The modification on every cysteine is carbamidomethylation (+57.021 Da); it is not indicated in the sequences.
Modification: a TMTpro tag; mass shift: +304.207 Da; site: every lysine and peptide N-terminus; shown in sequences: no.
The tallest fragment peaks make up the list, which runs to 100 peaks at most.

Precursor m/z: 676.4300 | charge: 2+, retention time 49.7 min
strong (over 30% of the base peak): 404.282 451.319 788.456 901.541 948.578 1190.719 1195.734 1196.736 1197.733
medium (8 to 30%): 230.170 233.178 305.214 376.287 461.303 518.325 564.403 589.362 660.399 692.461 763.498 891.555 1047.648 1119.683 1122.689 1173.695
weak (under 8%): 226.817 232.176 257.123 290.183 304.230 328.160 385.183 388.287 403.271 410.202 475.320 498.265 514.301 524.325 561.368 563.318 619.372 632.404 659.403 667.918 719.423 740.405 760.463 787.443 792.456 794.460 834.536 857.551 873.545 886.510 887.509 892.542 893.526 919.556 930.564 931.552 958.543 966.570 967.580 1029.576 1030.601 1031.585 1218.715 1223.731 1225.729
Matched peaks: 257.123 GGAA internal, 305.214 intact tag, 328.160 GAAQ internal, 376.287 a1, 404.282 b1, 451.319 y1, 461.303 b2, 518.325 b3, 561.368 a4, 564.403 y2, 589.362 b4, 632.404 a5, 660.399 b5, 667.918 p-NH3++, 692.461 y3, 760.463 a6, 763.498 y4, 788.456 b6, 834.536 y5, 873.545 a7, 891.555 y6, 901.541 b7, 931.552 y7-NH3, 948.578 y7
Best hit: VGGAAQIK
Confidence in the match: 99%
PTMs: only the fixed ones
Monoisotopic mass: 1350.8480 Da
Precursor mass error: -1.9 ppm
Matched intensity: 54%
Source protein: ATP synthase subunit alpha (atpA, Q6MGM5)
Residues: 368-375
Protein's organism: Bdellovibrio bacteriovorus
Stretches of unproven order: none

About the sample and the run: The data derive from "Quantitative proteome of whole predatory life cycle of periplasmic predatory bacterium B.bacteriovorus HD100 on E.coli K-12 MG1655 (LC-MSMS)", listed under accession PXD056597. The sample analysed here came from Bdellovibrio bacteriovorus HD100. Experimental condition: strain: HD100 and K-12 MG1655; material: cell pellet; genotype: wild type; medium: Ca/HEPES buffer. The proteins had been digested by trypsin. MS/MS acquired on Orbitrap Fusion Lumos.